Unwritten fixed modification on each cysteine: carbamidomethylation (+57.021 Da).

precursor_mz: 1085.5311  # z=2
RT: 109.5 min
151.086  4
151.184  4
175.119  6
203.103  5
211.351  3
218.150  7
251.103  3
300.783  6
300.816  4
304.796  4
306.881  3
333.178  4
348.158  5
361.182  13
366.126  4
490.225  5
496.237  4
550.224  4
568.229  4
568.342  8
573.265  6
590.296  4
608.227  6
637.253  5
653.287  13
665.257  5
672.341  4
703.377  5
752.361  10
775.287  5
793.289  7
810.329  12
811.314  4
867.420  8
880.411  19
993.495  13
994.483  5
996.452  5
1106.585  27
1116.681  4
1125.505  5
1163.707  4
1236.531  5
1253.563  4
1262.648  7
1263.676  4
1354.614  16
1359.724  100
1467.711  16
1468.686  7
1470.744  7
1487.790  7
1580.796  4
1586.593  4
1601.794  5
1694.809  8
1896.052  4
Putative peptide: AALGYNILTQEEGQSVYDAK (fairly confident)
Modifications: none
Calculated monoisotopic mass: 2169.0590 Da
Precursor error: -5.2 ppm
Matched intensity: 22%
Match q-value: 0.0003
Source protein: Complement C8 alpha chain (C8a, D3ZWD6)
Organism: Rattus norvegicus
Measured neutral mass: 2169.048 Da
Residues the ladder does not order: A1-Y5, G13-V16, A19-K20
Ion assignments: 218.150: y2, 333.178: y3, 496.237: y4, 573.265: b6-NH3, 590.296: b6, 703.377: b7, 867.420: y8, 996.452: y9, 1125.505: y10, 1236.531: y11-NH3, 1253.563: y11, 1354.614: y12, 1467.711: y13, 1470.744: b14-H2O, 1580.796: y14, 1694.809: y15

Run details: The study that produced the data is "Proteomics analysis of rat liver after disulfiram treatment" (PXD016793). The sample comes from Rattus norvegicus. Experimental condition: strain: Sprague-Dawley; material: liver; treatment: none (standard diet alone); dose: 0 mg/kg body weight; medium: standard diet; time: 12 weeks. The digest was prepared with trypsin. MS2 spectra: HCD, acquired on Q Exactive.